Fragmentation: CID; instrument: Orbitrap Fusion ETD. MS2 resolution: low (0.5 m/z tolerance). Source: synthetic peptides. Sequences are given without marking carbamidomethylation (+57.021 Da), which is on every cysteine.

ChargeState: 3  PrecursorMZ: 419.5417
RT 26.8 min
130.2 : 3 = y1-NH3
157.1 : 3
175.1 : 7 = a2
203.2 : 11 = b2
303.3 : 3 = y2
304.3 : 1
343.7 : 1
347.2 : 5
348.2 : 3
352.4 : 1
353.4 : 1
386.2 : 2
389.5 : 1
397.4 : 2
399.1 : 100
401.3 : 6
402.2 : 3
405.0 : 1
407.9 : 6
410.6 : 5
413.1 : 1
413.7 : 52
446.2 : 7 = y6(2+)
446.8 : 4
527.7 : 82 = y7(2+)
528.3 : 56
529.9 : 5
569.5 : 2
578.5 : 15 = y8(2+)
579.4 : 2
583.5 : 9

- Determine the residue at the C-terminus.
  Lysine, written K.

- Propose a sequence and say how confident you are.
  TTYWICERK
Confidence in the match: 99%

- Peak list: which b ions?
  b2.

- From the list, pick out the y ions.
  y2, y6, y7 and y8.